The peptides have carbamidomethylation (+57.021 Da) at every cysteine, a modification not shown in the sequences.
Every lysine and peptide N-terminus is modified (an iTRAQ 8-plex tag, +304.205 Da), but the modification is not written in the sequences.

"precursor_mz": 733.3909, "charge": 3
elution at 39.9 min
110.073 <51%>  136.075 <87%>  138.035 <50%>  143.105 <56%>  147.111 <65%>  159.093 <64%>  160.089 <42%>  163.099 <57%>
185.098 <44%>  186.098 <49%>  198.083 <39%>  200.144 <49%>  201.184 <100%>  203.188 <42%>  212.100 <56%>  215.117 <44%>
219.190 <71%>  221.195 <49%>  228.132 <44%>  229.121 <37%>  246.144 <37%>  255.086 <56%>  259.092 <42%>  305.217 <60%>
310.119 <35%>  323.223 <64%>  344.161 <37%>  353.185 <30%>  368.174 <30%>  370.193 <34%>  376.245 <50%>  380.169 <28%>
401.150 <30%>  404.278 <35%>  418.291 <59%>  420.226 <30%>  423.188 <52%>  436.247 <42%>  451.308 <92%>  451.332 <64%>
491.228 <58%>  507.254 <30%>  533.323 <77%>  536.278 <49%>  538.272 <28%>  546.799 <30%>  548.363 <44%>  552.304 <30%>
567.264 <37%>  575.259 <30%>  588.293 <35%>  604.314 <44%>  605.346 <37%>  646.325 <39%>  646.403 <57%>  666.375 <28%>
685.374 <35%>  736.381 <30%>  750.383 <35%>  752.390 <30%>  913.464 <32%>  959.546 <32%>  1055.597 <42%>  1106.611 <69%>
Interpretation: IDIHGHDFELIPFGAGR (fairly high)
Elemental formula: C94[13C]7H152N27[15N]O27 | Mass error: -3.6 ppm | Explained intensity: 16% | Backbone bonds with an ion: 6 of 16 | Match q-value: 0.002
Annotated peaks:
imm. H	110.073
y2-NH3	215.117
b1	418.291
b2	533.323
b7(2+)	546.799
y6	604.314
b3	646.403
y9	959.546
y10	1106.611

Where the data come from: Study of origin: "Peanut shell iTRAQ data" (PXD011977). This one is from Arachis hypogaea. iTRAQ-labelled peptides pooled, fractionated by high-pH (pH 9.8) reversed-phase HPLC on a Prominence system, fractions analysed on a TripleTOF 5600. Digestion protease: trypsin. Tandem mass spectra were obtained on TripleTOF 5600.